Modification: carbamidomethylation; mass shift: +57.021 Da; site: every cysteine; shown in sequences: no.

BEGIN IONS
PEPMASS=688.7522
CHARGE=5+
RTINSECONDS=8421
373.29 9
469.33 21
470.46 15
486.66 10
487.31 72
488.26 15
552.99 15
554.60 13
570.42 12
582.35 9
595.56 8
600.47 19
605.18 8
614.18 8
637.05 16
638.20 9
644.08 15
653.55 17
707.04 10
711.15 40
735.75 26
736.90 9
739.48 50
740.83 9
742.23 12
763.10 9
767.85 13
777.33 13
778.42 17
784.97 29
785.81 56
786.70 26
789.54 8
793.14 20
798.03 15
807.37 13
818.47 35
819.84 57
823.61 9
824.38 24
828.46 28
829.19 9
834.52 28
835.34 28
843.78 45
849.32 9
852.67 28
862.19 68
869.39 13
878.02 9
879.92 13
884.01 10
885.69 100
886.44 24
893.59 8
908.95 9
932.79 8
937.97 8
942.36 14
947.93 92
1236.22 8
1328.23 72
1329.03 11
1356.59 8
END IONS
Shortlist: {"AAEFHKLNCEVLGVSVDSQFTHLAWINTPR": 0.99}
Modified residues: only the fixed ones; Chemical formula: C154H235N43O45S; Share of listed intensity explained: 40%; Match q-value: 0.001; From protein: Peroxiredoxin-2 (PRDX2, Q9BGI3); Residues: 63-92; Measured neutral mass: 3438.725 Da; Stretches of unproven order: A1-L12, V14-S15, D17-F20, T28-R30
Annotated peaks:
mz,ion
373.29,y3
487.31,y4
600.47,y5
554.60,y9²⁺
605.18,y10²⁺
707.04,b12²⁺
735.75,b13²⁺
828.46,b15²⁺
552.99,b15³⁺
878.02,b16²⁺
824.38,b22³⁺
862.19,b23³⁺
885.69,b24³⁺
947.93,b25³⁺
469.33,y4-H2O
582.35,y5-H2O
843.78,y14²⁺ or y22³⁺
488.26,y4+i

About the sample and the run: The sample is from Bos taurus. Experimental condition: material: brain cortex; health: healthy; treatment: aged (16-24 years). Protease for the digest: trypsin. Fragmentation by CID; spectra measured on LTQ Orbitrap. Fragments were measured at unit resolution, so match them within 0.5 m/z.